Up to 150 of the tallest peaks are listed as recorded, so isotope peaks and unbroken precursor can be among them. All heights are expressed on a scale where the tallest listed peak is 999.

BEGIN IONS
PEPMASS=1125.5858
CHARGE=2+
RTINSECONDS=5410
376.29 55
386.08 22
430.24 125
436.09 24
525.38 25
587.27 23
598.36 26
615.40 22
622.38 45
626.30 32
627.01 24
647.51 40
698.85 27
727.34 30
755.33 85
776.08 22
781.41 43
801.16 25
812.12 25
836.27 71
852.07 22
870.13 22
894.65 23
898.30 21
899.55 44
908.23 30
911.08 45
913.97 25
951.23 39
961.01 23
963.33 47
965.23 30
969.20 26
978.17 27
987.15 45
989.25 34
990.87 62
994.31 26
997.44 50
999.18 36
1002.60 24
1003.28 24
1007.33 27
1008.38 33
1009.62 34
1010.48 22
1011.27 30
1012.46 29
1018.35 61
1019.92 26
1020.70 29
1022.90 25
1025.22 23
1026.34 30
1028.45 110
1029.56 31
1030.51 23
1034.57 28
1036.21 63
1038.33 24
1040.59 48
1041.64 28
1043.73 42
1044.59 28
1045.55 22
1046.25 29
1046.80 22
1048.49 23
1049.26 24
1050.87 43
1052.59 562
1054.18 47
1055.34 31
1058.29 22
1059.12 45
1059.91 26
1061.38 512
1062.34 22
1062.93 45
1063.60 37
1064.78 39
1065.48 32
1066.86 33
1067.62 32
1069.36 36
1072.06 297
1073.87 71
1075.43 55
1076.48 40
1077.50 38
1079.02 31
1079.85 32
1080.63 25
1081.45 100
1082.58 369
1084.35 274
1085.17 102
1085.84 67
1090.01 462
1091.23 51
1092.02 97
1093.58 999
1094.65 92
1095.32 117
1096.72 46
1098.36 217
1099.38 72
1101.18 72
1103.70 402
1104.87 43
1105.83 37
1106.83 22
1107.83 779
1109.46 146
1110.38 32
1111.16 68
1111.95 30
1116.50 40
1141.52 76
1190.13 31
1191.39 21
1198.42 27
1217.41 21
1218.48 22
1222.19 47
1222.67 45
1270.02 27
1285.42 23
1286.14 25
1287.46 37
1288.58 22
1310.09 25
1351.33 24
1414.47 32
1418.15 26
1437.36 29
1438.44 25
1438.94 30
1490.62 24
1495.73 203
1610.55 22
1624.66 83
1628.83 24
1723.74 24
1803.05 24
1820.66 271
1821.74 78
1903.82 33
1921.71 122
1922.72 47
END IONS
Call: (+229.16)-VTPVEGSEIGSETLSVSSSR [0.99]
Modifications: a TMT 6/10/11-plex tag on the N-terminus
Molecular formula: C91[13C]4H161N24[15N]O37
Error: -0.9 ppm
Cleavages seen: 11 of 19
Organism: Mus musculus
Neutral mass: 2249.157 Da
Residues the ladder does not order: G6-E8, S11-E12, T13-L14, S15-V16, S17-R20
Peak labels: b2 = 430.24, y4 = 436.09, a4 = 598.36, b4 = 626.30, a5 = 727.34, b5 = 755.33, y8 = 836.27, b8 = 1028.45, b8 isotope = 1029.56, y10 = 1052.59, y11 = 1109.46, y11 isotope = 1110.38, b9 = 1141.52, y15 = 1495.73, y16 = 1624.66, b14 = 1628.83, y17 = 1723.74, y18 = 1820.66, y18 isotope = 1821.74, y19-H2O = 1903.82, y19 = 1921.71, y19 isotope = 1922.72

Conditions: Sample species: Mus musculus. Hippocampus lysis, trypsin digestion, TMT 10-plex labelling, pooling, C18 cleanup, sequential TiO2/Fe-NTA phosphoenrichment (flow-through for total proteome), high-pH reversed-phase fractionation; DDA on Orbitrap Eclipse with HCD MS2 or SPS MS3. Recorded for this sample: strain: C57BL/6J background; material: hippocampus; time: postnatal day 20; extract: total proteome (phospho-enrichment flow-through), high-pH reversed-phase fraction; tmt mix: 5 control and 5 Ndr1/2 double knockout hippocampi; fraction: high-pH fraction 4. Proteolysis: trypsin. Instrument: Orbitrap Eclipse, CID. Low-resolution MS/MS; allow 0.5 m/z on fragment masses.